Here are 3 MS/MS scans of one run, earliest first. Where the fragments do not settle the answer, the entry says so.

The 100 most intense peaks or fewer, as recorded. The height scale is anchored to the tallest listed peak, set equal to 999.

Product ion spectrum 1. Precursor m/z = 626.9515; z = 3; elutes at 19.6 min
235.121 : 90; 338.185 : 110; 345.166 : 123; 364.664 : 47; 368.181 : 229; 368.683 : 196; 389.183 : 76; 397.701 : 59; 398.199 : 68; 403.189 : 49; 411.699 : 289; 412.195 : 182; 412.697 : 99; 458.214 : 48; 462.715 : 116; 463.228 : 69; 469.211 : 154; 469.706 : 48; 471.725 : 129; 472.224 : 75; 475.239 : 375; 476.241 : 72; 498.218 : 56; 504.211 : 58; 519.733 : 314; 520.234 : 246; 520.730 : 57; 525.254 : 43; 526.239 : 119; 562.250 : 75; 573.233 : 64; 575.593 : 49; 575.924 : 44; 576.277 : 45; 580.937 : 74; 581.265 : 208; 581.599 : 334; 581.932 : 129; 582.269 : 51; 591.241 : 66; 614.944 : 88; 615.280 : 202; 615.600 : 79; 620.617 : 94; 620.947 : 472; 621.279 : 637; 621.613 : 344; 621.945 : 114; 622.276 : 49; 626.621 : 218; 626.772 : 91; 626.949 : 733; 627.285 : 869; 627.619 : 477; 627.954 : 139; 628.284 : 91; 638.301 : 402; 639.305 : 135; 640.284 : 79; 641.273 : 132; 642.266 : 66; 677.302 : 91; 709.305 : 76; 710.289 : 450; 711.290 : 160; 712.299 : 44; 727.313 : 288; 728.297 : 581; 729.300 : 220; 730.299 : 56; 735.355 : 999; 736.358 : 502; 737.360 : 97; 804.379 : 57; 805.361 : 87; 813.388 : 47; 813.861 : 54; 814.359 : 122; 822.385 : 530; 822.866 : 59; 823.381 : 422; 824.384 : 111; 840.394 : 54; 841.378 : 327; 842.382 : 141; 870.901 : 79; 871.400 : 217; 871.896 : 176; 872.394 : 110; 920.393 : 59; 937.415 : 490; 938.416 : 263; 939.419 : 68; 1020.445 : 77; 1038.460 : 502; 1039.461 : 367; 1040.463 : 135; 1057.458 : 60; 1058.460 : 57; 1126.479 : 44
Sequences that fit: none found
Some peaks fit a peptide that may have been co-isolated: HPQYNSITDSPYHYR/3 at m/z 626.62, with b2 235.121, y2 338.185, y3 475.239, b4 526.239, y4 638.301, b5 640.284, b6 727.313, y5 735.355, y6 822.385, b7 840.394, y7 937.415, y8 1038.460

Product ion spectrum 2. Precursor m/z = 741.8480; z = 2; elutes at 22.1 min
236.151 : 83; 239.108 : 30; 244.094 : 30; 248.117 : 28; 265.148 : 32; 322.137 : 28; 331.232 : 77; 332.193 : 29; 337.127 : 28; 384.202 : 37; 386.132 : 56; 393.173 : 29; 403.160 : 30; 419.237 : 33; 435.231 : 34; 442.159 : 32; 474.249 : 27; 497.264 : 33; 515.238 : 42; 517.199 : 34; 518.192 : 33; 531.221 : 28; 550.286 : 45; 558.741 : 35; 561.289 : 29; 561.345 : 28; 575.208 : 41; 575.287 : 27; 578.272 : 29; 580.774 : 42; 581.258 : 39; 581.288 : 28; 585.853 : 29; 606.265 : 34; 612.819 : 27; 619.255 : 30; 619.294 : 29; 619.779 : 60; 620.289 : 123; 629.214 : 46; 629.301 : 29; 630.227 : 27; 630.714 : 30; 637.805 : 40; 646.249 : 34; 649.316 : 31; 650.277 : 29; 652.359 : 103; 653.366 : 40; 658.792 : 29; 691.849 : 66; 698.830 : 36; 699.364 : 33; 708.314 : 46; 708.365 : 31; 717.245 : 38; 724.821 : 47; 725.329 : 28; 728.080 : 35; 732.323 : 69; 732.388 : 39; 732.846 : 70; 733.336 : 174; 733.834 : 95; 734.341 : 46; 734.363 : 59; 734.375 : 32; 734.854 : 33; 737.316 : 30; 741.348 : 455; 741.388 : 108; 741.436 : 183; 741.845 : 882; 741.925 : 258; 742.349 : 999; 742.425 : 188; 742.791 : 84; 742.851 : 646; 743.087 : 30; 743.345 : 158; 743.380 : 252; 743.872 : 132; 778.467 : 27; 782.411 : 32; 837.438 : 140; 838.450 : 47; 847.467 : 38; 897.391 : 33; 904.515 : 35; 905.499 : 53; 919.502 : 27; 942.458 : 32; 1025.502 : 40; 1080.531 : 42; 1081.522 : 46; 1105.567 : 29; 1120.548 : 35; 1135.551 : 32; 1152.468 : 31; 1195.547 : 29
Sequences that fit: unassigned

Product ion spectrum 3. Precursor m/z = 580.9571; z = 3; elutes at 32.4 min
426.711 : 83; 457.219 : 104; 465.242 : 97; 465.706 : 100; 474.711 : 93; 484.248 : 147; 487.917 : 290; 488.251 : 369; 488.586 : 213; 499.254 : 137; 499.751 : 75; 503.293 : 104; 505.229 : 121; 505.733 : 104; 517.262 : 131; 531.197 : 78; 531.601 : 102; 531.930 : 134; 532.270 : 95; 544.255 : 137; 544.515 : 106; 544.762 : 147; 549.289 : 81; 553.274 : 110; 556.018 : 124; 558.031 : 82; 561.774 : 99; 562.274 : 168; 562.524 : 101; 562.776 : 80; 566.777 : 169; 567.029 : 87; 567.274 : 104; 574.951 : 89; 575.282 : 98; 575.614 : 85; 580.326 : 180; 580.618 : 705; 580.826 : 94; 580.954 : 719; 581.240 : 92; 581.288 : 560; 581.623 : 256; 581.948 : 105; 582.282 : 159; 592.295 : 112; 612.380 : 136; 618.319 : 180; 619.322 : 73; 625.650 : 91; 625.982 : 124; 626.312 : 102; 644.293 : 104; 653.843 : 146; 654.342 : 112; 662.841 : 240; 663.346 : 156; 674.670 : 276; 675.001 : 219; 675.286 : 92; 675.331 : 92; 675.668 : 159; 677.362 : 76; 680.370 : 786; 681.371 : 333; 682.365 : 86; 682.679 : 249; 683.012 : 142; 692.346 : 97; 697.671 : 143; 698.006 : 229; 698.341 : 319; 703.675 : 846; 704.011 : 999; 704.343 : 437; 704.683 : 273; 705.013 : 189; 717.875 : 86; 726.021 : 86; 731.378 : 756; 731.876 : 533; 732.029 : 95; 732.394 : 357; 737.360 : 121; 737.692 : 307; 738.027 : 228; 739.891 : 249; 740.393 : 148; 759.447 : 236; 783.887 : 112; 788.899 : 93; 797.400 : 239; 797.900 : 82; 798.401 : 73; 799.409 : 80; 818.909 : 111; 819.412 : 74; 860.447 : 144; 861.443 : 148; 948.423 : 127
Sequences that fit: no confident match

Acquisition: Taxonomy: Flavobacterium sp. F52. Whole-cell proteomics of Flavobacterium strains grown on xyloglucan versus glucose as sole carbon source to identify the machinery for xyloglucan utilisation. Triplicate cultures were compared by label-free quantification, revealing an induced polysaccharide utilisation locus (XyGUL). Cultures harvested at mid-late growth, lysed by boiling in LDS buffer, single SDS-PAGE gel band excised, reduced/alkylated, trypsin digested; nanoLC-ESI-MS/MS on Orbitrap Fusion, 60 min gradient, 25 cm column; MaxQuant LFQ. Recorded for this sample: strain: DSM2064 (UW101); material: whole cells; medium: minimal A medium with glucose. Digestion: trypsin. Note that the instrument was Orbitrap Fusion.